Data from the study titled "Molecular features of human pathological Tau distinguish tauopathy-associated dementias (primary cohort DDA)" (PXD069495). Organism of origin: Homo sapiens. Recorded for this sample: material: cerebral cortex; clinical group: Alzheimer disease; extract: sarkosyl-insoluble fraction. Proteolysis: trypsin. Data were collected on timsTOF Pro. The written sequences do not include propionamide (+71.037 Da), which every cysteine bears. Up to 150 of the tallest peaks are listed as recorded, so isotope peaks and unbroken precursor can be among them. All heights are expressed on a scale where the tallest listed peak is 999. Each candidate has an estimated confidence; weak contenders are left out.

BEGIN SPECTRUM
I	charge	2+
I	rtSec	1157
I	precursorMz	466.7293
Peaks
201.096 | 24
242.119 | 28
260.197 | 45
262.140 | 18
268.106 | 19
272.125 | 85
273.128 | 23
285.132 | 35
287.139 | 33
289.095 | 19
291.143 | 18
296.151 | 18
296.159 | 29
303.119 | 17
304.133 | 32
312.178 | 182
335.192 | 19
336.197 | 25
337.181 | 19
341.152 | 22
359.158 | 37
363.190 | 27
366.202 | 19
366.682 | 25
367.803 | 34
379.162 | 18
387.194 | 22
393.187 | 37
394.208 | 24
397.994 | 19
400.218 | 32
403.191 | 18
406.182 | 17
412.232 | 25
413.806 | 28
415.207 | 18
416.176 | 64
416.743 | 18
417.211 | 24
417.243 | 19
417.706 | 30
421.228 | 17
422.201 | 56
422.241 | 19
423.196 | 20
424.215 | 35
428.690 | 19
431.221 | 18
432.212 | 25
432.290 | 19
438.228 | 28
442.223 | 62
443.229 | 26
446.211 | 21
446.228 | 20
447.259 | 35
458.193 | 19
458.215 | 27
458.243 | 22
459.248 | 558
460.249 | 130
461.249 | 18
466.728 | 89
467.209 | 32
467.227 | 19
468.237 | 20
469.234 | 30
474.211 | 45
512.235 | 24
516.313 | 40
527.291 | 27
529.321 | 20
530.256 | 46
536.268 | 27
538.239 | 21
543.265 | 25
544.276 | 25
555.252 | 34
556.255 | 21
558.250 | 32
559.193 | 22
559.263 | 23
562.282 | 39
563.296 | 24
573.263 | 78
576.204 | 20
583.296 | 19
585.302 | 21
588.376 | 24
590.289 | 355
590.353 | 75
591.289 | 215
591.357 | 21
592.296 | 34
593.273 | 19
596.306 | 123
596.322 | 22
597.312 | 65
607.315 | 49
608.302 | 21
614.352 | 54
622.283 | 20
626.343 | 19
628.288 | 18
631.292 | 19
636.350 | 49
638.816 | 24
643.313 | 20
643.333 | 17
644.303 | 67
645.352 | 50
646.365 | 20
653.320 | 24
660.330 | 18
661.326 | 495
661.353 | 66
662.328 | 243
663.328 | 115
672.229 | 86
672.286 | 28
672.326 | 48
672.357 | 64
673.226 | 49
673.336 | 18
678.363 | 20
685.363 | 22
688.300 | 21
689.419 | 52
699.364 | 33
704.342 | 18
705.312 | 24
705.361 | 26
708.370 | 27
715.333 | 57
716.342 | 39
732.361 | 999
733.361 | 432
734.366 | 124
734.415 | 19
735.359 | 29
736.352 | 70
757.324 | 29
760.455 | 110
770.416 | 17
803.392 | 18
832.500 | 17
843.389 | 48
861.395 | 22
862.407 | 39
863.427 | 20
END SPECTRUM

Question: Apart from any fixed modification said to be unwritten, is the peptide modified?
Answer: No, there is none to report.

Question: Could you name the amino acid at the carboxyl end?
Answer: That is arginine (R).

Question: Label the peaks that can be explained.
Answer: {"732.361": "y6", "459.248": "y3", "661.326": "y5", "733.361": "y6 iso1", "590.289": "y4", "662.328": "y5 iso1", "591.289": "y4 iso1", "312.178": "y2", "460.249": "y3 iso1", "734.366": "y6 iso2", "663.328": "y5 iso2", "466.728": "parent^2", "272.125": "b3", "573.263": "y4-NH3", "644.303": "y5-NH3", "416.176": "internal MFH", "442.223": "y3-NH3", "715.333": "y6-NH3", "422.201": "y7-H2O^2", "843.389": "y7-H2O", "716.342": "y6-NH3 iso1", "592.296": "y4 iso2", "458.215": "parent-NH3^2", "443.229": "y3-NH3 iso1", "366.682": "y6^2", "273.128": "b3 iso1", "467.227": "parent^2 iso1", "461.249": "y3 iso2"}

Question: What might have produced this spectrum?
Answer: AEAAMFHR
Posterior probability: 99%

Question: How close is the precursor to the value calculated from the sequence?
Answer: That is an error of +11.4 ppm, since the calculated m/z is 466.7240.

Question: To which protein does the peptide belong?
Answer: Isoform M1 of Pyruvate kinase PKM (PKM, P14618-2), residues 385 to 392.

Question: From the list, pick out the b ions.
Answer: b3.